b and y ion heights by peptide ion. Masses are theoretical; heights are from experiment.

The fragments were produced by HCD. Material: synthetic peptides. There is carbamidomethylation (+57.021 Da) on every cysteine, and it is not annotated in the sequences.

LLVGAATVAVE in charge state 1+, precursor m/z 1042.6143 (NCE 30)
525.340=100 "b6"
626.387=89 "b7"
227.175=71 "b2"
454.302=66 "b5"
725.456=51 "b8"
326.244=49 "b3"
796.493=43 "b9"
417.234=23 "y4"
148.060=20 "y1"
383.265=20 "b4"
518.282=20 "y5"
895.561=20 "b10"

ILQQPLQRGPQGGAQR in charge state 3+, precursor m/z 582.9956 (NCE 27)
632.847=100 "y12^2"
760.906=35 "y14^2"
696.876=31 "y13^2"
227.175=9 "b2"
355.234=8 "b3"
817.448=6 "y15^2"
463.749=4 "y9^2"
483.293=4 "b4"
527.779=3 "y10^2"
584.321=3 "y11^2"
488.258=2 "y5"
770.390=1 "y8"

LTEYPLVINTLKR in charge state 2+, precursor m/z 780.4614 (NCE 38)
1053.678=100 "y9"
744.473=30 "y6"
843.541=27 "y7"
175.119=16 "y1"
956.625=15 "y8"
631.389=14 "y5"
215.139=12 "b2"
527.343=10 "y9^2"
1216.741=10 "y10"
344.182=8 "b3"
1345.784=7 "y11"
517.346=4 "y4"
416.298=3 "y3"
303.214=2 "y2"
422.274=2 "y7^2"